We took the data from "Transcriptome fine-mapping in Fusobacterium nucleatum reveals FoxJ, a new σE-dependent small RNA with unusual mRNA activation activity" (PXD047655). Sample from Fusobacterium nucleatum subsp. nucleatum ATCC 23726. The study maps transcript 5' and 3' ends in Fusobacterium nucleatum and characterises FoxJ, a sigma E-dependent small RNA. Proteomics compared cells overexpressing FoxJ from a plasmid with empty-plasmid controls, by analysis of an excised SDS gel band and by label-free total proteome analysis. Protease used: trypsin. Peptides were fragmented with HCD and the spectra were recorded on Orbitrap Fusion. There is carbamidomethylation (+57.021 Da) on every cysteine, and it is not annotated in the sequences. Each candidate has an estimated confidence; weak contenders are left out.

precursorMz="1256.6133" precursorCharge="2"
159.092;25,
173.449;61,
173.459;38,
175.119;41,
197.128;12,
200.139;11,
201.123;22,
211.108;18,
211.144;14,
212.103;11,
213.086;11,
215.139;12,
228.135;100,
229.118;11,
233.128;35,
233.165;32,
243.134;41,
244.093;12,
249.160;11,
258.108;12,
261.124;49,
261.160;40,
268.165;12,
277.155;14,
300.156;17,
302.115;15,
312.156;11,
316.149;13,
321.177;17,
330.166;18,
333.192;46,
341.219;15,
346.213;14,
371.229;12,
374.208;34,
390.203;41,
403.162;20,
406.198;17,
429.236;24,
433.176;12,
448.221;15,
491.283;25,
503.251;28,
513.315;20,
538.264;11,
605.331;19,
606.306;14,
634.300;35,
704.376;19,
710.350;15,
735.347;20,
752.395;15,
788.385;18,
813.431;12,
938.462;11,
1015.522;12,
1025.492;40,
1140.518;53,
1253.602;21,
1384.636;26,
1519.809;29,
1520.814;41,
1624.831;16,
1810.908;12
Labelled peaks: a2 at 200.139, b2-NH3 at 211.108, b2 at 228.135, internal-IN[+0.9840]S at 316.149, y3 at 321.177, b3 at 341.219, internal-LPY at 374.208, internal-YIE at 406.198, y5 at 491.283, internal-PYIE at 503.251, y6 at 605.331, y7 at 752.395, y9 at 938.462, y10 at 1025.492, y11 at 1140.518, y12 at 1253.602, y13 at 1384.636
Likeliest peptide: VQLPYIEEGVMIN[+0.9840]SGEFNGLSSK (0.99)
Theoretical neutral mass: 2511.2203 Da | Explained intensity: 31% | Species: Fusobacterium nucleatum | Measured neutral mass: 2511.212 Da | Order not fixed by the main ion series: V1-Q2, P4-V10, G15-E16, G19-L20, S21-K23